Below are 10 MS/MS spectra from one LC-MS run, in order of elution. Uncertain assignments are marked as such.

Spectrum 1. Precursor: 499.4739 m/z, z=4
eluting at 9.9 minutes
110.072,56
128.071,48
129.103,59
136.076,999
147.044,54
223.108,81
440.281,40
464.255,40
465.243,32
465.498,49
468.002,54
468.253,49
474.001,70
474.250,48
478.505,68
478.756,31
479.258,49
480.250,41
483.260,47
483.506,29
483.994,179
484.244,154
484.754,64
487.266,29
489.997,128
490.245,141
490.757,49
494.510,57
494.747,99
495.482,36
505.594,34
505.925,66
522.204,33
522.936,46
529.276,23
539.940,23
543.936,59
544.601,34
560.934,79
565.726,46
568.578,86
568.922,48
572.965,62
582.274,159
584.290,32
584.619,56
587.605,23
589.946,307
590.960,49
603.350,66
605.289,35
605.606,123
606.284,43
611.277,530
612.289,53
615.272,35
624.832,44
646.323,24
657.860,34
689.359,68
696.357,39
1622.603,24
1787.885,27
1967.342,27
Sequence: YSDDHEM(ox)RNEVYHRK (confidence 60%) or anything else (confidence 40%)
Neutral mass: 1993.866 Da
Matched peaks:
imm(H): 110.07
y1-H2O: 129.10
imm(Y): 136.08
a2: 223.11
y3: 440.28
y13^3+: 582.27
y14^3+: 611.28

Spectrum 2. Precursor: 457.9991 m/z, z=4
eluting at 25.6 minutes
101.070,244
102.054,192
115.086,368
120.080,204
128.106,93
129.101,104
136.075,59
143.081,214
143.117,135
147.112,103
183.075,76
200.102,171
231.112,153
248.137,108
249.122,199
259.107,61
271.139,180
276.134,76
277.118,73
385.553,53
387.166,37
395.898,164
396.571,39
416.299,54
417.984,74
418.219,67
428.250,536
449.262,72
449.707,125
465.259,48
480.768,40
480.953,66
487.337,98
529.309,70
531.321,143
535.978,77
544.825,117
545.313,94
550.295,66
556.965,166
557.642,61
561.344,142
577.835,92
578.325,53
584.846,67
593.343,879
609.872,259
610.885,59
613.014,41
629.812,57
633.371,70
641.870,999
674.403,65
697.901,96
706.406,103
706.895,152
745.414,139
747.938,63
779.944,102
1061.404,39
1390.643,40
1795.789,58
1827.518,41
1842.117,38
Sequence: AAQFEPPGRQM(ox)IAIRK (confidence 99%)
Neutral mass: 1827.967 Da
Matched peaks:
imm(Q): 101.07
imm(E): 102.05
a2: 115.09
imm(F): 120.08
y1-H2O: 129.10
b2: 143.08
y1: 147.11
int AQ: 200.10
int QF-CO: 248.14
int FE-CO: 249.12
int FE-H2O: 259.11
b3: 271.14
int QF: 276.13
int FE: 277.12
y10^3+: 395.90
y3: 416.30
y11^3+: 428.25
y4: 487.34
y9^2+: 544.83
y10-CH4SO^2+: 561.34
y10^2+: 593.34
y11-CH4SO^2+: 609.87
y11-NH3^2+: 633.37
y11^2+: 641.87
y12^2+: 706.41

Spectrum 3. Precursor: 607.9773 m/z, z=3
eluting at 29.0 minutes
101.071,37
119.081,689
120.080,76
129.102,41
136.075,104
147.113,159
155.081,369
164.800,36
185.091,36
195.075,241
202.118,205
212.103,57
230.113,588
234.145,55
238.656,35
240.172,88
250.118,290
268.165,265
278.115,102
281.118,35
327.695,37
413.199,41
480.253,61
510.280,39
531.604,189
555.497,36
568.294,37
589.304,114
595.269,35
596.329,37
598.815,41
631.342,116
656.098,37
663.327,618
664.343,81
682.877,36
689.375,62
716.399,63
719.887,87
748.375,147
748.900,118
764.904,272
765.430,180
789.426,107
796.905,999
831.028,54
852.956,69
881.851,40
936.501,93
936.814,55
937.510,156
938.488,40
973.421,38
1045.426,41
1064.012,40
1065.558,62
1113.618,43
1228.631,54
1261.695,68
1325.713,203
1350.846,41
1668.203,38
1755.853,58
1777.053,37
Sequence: TQPGLPYSQVRDM(ox)VSK (confidence 90%)
Neutral mass: 1820.910 Da
Matched peaks:
imm(Q): 101.07
y1-H2O: 129.10
imm(Y): 136.08
y1: 147.11
a2: 202.12
b2-H2O: 212.10
b2: 230.11
y2: 234.15
int PGL: 268.17
y4: 480.25
y14^3+: 531.60
y5: 595.27
y11^2+: 663.33
y13^2+: 748.38
y14-CH4SO^2+: 764.90
y14^2+: 796.91

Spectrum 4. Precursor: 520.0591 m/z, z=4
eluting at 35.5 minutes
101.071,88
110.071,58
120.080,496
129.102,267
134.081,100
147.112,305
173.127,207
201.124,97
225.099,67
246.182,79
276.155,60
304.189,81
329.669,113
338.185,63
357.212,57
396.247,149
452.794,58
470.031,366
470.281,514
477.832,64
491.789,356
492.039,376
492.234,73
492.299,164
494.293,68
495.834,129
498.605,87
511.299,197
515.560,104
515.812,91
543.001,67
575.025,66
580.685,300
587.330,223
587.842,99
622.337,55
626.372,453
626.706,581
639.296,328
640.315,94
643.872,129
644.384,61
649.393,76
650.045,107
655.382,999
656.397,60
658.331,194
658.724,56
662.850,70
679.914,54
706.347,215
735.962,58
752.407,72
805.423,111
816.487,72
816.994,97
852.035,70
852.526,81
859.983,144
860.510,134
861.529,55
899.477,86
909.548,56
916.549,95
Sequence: LSHIRLALGVGRTLESQVK (confidence 99%)
Neutral mass: 2076.207 Da
Matched peaks:
imm(Q): 101.07
imm(H): 110.07
y1-H2O: 129.10
y1: 147.11
a2: 173.13
b2: 201.12
y2: 246.18
b5^2+: 304.19
b3: 338.19
y3-NH3: 357.21
b7^2+: 396.25
b8^2+: 452.79
y17^4+: 470.03
y17^4+ isotope: 470.28
y18^4+: 491.79
y18^4+ isotope: 492.04
precursor-H2O^4+: 515.56
precursor-NH3^4+: 515.81
y15^3+: 543.00
y16^3+: 580.69
y11^2+: 587.33
y17^3+: 626.37
y17^3+ isotope: 626.71
y12^2+: 643.87
b18^3+: 644.38
y18^3+: 655.38
b14-NH3^2+: 735.96
y16-H2O^2+: 861.53

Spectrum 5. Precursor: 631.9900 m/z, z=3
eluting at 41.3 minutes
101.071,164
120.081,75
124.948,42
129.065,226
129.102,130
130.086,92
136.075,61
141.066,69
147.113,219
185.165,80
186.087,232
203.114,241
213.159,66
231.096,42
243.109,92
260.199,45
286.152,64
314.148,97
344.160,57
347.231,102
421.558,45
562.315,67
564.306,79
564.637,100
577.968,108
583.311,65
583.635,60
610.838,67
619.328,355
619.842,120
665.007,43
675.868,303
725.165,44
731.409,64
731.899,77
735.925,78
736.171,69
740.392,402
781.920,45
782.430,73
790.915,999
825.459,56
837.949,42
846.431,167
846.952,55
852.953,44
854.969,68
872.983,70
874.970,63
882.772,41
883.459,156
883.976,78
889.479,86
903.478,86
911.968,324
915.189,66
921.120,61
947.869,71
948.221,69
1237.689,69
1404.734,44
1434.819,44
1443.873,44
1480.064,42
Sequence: AGGQTEINSLRASFDSLK (confidence 99%)
Neutral mass: 1892.948 Da
Matched peaks:
a2: 101.07
imm(F): 120.08
b2: 129.07
y1-H2O: 129.10
y1-NH3: 130.09
y1: 147.11
b3: 186.09
int TE: 231.10
int GGQ: 243.11
y2: 260.20
a4: 286.15
b4: 314.15
y3: 347.23
y10^2+: 562.32
y11^2+: 619.33
y12^2+: 675.87
y13^2+: 740.39
y14-H2O^2+: 781.92
y14^2+: 790.92
y15-NH3^2+: 846.43
y16^2+: 883.46
y17^2+: 911.97

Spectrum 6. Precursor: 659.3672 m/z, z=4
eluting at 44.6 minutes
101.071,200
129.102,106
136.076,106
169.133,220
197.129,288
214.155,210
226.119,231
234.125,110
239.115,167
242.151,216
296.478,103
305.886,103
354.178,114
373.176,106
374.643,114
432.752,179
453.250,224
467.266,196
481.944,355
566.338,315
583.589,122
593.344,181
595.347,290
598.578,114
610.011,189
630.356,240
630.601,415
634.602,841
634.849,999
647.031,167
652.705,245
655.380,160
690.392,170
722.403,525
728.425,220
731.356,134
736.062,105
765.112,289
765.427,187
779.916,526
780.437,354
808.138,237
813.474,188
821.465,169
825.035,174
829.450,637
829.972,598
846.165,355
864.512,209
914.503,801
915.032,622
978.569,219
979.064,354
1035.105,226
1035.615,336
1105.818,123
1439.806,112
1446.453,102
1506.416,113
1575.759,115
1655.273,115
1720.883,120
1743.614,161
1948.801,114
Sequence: VPQQILQGLVDVRIPHNNFYRK (confidence 90%)
Neutral mass: 2633.440 Da
Matched peaks:
imm(Q): 101.07
y1-H2O: 129.10
imm(Y): 136.08
a2: 169.13
b2: 197.13
int PQQ: 354.18
b4: 453.25
int PQQI: 467.27
y11^3+: 481.94
b5: 566.34
y15^3+: 610.01
y16^3+: 652.71
y17^3+: 690.39
y11^2+: 722.40
y12^2+: 779.92
y13^2+: 829.45
b8: 864.51
y15^2+: 914.50

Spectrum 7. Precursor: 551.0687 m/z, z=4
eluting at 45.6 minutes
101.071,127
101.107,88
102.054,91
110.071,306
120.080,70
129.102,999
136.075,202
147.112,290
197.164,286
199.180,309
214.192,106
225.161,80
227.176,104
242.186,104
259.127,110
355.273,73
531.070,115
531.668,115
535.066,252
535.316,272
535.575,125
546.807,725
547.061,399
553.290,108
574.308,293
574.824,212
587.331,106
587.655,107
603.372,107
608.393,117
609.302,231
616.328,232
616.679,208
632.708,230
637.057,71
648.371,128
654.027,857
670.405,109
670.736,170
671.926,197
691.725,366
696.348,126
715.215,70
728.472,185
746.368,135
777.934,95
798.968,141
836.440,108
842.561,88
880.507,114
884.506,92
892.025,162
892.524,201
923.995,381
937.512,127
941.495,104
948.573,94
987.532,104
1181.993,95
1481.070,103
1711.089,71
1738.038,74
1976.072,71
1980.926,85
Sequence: KLLSYIQRLVQIHVDTM(ox)K (confidence 90%)
Neutral mass: 2200.246 Da
Matched peaks:
imm(Q): 101.07
a1: 101.11
imm(H): 110.07
y1-H2O: 129.10
imm(Y): 136.08
y1: 147.11
a2: 214.19
b2-NH3: 225.16
b2: 242.19
b3: 355.27
b13^3+: 531.67
precursor-CH4SO^4+: 535.07
precursor-CH4SO^4+ isotope: 535.32
precursor-NH3^4+: 546.81
precursor-NH3^4+ isotope: 547.06
y14^3+: 587.33
y5: 609.30
y15^3+: 616.33
y16^3+: 654.03
b11^2+: 671.93
y17^3+: 691.73
y15^2+: 924.00

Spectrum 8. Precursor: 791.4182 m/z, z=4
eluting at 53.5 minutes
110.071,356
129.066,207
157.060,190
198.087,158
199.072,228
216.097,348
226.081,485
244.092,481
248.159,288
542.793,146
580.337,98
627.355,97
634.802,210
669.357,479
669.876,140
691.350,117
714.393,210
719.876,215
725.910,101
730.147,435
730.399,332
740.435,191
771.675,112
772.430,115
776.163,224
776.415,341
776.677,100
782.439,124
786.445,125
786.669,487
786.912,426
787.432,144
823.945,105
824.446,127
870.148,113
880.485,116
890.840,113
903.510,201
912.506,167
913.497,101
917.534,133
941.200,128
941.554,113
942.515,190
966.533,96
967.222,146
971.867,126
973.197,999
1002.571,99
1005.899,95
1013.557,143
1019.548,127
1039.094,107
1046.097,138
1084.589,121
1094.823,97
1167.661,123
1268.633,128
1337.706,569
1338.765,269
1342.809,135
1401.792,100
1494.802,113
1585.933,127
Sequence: (carb)-NSPLVSRLTLYDIAHTPGVAADLSHIETK as its M+1 isotope (confidence 90%)
Neutral mass: 3161.644 Da (M+1 peak)
Matched peaks:
imm(H): 110.07
y2: 248.16
y10^2+: 542.79
y5: 627.36
y13^2+: 669.36
y14^2+: 719.88
y27^4+: 730.15
y27^4+ isotope: 730.40
precursor-H2O^4+: 786.67
precursor-NH3^4+: 786.91
y17^2+: 880.49
y27^3+: 973.20
y13: 1337.71

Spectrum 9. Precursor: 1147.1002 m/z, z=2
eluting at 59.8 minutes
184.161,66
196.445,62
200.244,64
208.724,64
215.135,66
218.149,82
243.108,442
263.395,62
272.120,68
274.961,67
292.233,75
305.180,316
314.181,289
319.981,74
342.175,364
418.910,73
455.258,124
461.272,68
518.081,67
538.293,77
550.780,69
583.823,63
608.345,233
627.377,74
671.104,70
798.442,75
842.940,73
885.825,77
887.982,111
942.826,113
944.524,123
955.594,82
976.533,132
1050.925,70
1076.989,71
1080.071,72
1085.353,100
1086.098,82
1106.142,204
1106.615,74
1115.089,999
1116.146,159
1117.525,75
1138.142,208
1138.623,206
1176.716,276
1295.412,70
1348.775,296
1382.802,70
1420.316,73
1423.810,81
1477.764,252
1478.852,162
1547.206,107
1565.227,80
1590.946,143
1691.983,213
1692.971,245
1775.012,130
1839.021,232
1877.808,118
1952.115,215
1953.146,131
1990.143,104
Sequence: AGNVLM(ox)TLEGDIRLADFGVSAK (confidence 90%)
Neutral mass: 2292.186 Da
Matched peaks:
y2: 218.15
b3: 243.11
y3: 305.18
a4: 314.18
b4: 342.18
b5: 455.26
y5: 461.27
b6-CH4SO: 538.29
y6: 608.35
precursor-CH4SO^2+: 1115.09
b11: 1117.53
y14: 1477.76

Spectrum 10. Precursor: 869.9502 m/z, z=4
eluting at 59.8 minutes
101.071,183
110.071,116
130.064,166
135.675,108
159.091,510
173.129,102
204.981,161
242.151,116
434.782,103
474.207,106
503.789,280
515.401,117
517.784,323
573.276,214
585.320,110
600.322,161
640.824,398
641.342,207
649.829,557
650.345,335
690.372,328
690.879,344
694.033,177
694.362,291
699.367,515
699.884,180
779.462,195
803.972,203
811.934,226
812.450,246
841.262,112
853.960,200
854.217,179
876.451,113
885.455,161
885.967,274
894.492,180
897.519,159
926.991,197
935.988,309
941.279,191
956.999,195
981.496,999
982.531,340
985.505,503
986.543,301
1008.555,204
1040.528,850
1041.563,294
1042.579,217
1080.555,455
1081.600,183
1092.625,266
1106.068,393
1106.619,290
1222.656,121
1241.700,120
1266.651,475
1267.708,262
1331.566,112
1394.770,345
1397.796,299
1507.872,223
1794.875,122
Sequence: GILPRSWSHYTVPAGM(ox)TVIQWVSDFSERIK (confidence 90%)
Neutral mass: 3475.772 Da
Matched peaks:
imm(Q): 101.07
imm(H): 110.07
imm(W): 159.09
int IQ: 242.15
b9^2+: 517.78
b11-H2O^2+: 640.82
b11^2+: 649.83
b12-H2O^2+: 690.37
b12-H2O^2+ isotope: 690.88
y18^3+: 694.03
y18^3+ isotope: 694.36
b12^2+: 699.37
b15^2+: 811.93
y7-H2O: 876.45
b16^2+: 885.46
y8: 981.50
b18^2+: 985.51
y18^2+: 1040.53
y9: 1080.56
b20^2+: 1106.07
y10: 1266.65

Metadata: Sample organism: Homo sapiens. The proteins underwent trypsin digestion. Precursors were fragmented using HCD.